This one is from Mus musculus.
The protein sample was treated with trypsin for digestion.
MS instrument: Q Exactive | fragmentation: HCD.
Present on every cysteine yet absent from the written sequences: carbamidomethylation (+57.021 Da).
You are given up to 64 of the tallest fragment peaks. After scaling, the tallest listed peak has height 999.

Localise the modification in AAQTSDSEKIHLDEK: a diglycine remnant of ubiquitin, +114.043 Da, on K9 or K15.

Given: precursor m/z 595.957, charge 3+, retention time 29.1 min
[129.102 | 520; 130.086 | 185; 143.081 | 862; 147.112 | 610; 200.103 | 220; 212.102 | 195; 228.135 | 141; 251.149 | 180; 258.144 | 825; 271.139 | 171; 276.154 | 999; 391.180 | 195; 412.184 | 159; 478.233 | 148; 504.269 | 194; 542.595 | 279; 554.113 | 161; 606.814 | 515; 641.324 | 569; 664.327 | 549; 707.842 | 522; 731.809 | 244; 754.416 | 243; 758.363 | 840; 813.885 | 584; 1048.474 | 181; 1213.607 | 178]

It sits on K9: AAQTSDSEK[GG]IHLDEK. y1 at 147.112, y2 at 276.154 and y3 at 391.180 can be matched with the modification on K9, but not with it on K15.

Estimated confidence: 0.99
Fragment annotation:
* 129.102 = y1-H2O
* 130.086 = y1-NH3
* 143.081 = b2
* 147.112 = y1
* 200.103 = int(AQ)
* 251.149 = int(IH)
* 258.144 = y2-H2O
* 271.139 = b3
* 276.154 = y2
* 391.180 = y3
* 504.269 = y4
* 606.814 = y9++
* 641.324 = y5
* 664.327 = y10++
* 707.842 = y11++
* 758.363 = y12++
* 813.885 = y13-NH3++